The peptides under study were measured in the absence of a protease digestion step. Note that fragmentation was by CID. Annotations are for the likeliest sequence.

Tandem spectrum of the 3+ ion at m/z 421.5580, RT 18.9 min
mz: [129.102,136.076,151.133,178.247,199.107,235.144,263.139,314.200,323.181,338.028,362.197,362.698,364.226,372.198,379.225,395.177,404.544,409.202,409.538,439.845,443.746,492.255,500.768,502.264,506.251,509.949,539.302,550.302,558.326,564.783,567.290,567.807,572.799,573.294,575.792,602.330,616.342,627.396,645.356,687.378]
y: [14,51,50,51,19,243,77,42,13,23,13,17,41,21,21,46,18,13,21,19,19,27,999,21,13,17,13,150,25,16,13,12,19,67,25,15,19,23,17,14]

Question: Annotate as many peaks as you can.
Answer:
136.076 → immonium Y
235.144 → a2
263.139 → b2
379.225 → y7++
443.746 → y8++
492.255 → y9-NH3++
500.768 → y9++
550.302 → y10++
564.783 → b10-NH3++
573.294 → b10++

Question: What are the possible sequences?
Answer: YVNERNARAAV [0.99]

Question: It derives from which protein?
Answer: Heterogeneous nuclear ribonucleoproteins C1/C2 (HNRNPC, P07910), residues 57 to 67.

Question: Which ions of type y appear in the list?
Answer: y7, y8, y9 and y10.

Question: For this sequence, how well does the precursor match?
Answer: theoretical_mz=421.5582; error=-0.4 ppm.